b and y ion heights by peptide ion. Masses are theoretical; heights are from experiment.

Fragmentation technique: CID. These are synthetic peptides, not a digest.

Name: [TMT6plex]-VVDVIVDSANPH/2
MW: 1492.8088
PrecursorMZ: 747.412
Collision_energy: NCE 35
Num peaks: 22
253.130 37 y_2
329.239 9 b_1
367.172 4 y_3
370.172 1 y_7++
428.307 22 b_2
438.210 2 y_4
525.242 49 y_5
543.334 45 b_3
640.269 9 y_6
642.402 30 b_4
739.337 37 y_7
755.486 36 b_5
852.421 5 y_8
854.555 33 b_6
951.489 21 y_9
969.582 83 b_7
1056.614 10 b_8
1066.516 5 y_10
1127.651 16 b_9
1165.585 7 y_11
1241.694 100 b_10
1338.747 3 b_11

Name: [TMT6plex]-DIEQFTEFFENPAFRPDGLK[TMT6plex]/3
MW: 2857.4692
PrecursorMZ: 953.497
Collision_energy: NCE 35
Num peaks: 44
345.197 15 b_1
376.276 18 y_1
457.785 2 y_6++
458.281 9 b_2
489.360 5 y_2
531.319 2 y_7++
546.381 93 y_3
566.837 1 y_8++
587.324 24 b_3
615.364 16 y_9++
661.408 4 y_4
672.385 62 y_10++
715.382 21 b_4
736.907 6 y_11++
758.461 29 y_5
810.441 11 y_12++
862.451 18 b_5
883.975 18 y_13++
914.562 6 y_6
963.498 7 b_6
999.020 9 y_15++
1051.015 12 b_15++
1061.630 4 y_7
1072.554 11 y_16++
1092.541 22 b_7
1099.541 1 b_16++
1132.668 2 y_8
1136.584 16 y_17++
1157.055 100 b_17++
1185.566 7 b_18++
1201.105 11 y_18++
1229.720 12 y_9
1239.609 15 b_8
1242.108 8 b_19++
1257.647 24 y_19++
1343.763 16 y_10
1386.678 8 b_9
1472.806 4 y_11
1515.720 21 b_10
1619.874 2 y_12
1629.763 12 b_11
1726.816 4 b_12
1766.943 2 y_13
1944.922 1 b_14

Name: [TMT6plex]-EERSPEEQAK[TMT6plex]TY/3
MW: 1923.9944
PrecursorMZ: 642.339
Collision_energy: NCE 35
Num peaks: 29
283.129 6 y_2
322.682 19 b_3++
356.216 6 y_4++
359.213 21 b_1
366.198 16 b_4++
414.724 6 b_5++
479.246 62 b_6++
488.255 24 b_2
543.767 100 b_7++
549.287 2 y_7++
597.814 5 y_8++
607.796 37 b_8++
643.315 1 b_9++
644.357 2 b_3
711.424 42 y_4
719.380 22 y_10++
731.389 3 b_4
783.902 40 y_11++
821.944 10 b_10++
828.441 1 b_5
839.482 56 y_5
957.484 6 b_6
968.525 26 y_6
1086.526 5 b_7
1097.568 2 y_7
1194.620 15 y_8
1214.585 2 b_8
1281.652 6 y_9
1285.622 3 b_9

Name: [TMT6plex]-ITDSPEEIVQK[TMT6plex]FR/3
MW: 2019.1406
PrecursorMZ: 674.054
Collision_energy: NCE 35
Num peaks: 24
322.187 2 y_2
343.254 8 b_1
444.302 3 b_2
453.790 3 y_5++
510.332 23 y_6++
559.329 48 b_3
574.853 18 y_7++
639.374 4 y_8++
646.361 17 b_4
679.445 2 y_3
687.901 5 y_9++
731.417 100 y_10++
788.930 6 y_11++
807.504 6 y_4
839.454 28 y_12++
849.988 7 b_11++
872.456 10 b_6
906.572 6 y_5
923.522 19 b_12++
1001.499 16 b_7
1019.656 2 y_6
1114.583 3 b_8
1148.699 1 y_7
1213.651 2 b_9

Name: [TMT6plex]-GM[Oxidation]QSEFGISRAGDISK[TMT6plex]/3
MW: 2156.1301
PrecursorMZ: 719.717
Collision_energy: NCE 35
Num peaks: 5
463.308 10 y_2
576.392 100 y_3
690.396 20 y_11++
691.419 20 y_4
791.380 80 b_13++

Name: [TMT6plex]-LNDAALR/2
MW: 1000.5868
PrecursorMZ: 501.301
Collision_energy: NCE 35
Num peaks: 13
175.119 14 y_1
288.203 4 y_2
330.177 1 y_6++
343.254 6 b_1
359.240 2 y_3
430.277 100 y_4
457.297 7 b_2
545.304 2 y_5
572.324 97 b_3
643.361 8 b_4
659.347 7 y_6
714.398 23 b_5
827.482 19 b_6

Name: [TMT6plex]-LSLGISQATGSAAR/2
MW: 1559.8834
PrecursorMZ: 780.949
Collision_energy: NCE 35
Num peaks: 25
246.156 1 y_2
317.193 3 y_3
343.254 41 b_1
404.225 2 y_4
430.286 46 b_2
461.247 9 y_5
543.370 34 b_3
562.294 16 y_6
600.392 61 b_4
633.331 17 y_7
713.476 59 b_5
761.390 15 y_8
800.508 17 b_6
848.422 75 y_9
928.567 21 b_7
961.506 21 y_10
999.604 26 b_8
1018.528 99 y_11
1100.651 14 b_9
1131.612 38 y_12
1157.673 5 b_10
1218.644 100 y_13
1244.705 7 b_11
1315.742 8 b_12
1386.779 15 b_13

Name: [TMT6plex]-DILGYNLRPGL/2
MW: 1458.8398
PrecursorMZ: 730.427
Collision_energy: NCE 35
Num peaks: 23
286.176 4 y_3
345.197 81 b_1
416.737 1 y_7++
442.277 4 y_4
445.248 1 y_8++
458.281 11 b_2
501.790 7 y_9++
555.361 14 y_5
558.332 5 y_10++
571.365 23 b_3
587.843 25 b_8++
628.387 9 b_4
636.369 5 b_9++
664.880 91 b_10++
669.404 5 y_6
791.450 5 b_5
832.468 4 y_7
889.489 6 y_8
905.493 6 b_6
1002.573 11 y_9
1018.577 5 b_7
1115.657 100 y_10
1174.678 2 b_8

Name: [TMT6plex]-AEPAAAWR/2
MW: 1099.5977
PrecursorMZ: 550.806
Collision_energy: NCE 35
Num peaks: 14
175.119 10 y_1
301.207 15 b_1
361.198 3 y_2
430.250 59 b_2
432.235 4 y_3
503.272 4 y_4
527.303 4 b_3
574.310 2 y_5
598.340 13 b_4
669.377 33 b_5
671.362 100 y_6
740.414 76 b_6
800.405 19 y_7
926.493 21 b_7

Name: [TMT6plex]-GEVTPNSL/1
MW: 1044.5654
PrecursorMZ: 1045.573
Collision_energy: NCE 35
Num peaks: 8
416.234 32 b_2
430.230 3 y_4
515.303 38 b_3
531.277 2 y_5
616.350 100 b_4
713.403 1 b_5
827.446 17 b_6
914.478 22 b_7

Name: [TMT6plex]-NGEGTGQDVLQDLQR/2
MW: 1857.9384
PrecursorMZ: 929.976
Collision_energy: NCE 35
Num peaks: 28
303.178 1 y_2
344.213 9 b_1
401.235 6 b_2
416.262 54 y_3
530.277 31 b_3
531.289 14 y_4
586.307 1 y_10++
587.299 7 b_4
659.347 9 y_5
688.346 10 b_5
745.368 7 b_6
772.431 18 y_6
871.500 100 y_7
873.426 15 b_7
986.527 12 y_8
988.453 93 b_8
1087.522 24 b_9
1114.585 4 y_9
1171.607 16 y_10
1200.606 20 b_10
1272.654 7 y_11
1328.664 14 b_11
1329.676 45 y_12
1443.691 61 b_12
1458.718 4 y_13
1515.740 15 y_14
1556.775 7 b_13
1684.834 14 b_14

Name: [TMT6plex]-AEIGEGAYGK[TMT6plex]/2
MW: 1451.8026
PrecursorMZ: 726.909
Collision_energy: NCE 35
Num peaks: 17
301.207 22 b_1
376.276 16 y_1
430.250 100 b_2
433.297 41 y_2
543.334 46 b_3
596.361 47 y_3
600.355 30 b_4
667.398 14 y_4
729.398 3 b_5
786.419 17 b_6
853.462 16 y_6
857.457 33 b_7
910.483 86 y_7
1020.520 22 b_8
1023.567 50 y_8
1077.541 10 b_9
1152.610 22 y_9

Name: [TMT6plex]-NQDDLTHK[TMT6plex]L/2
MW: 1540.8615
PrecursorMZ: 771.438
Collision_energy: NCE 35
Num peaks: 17
344.213 8 b_1
472.272 9 b_2
478.292 1 y_6++
489.360 30 y_2
527.262 2 b_7++
587.299 70 b_3
626.419 21 y_3
702.326 85 b_4
705.891 100 b_8++
727.466 24 y_4
815.410 12 b_5
840.550 69 y_5
916.457 17 b_6
955.577 60 y_6
1053.516 18 b_7
1070.604 18 y_7
1198.663 6 y_8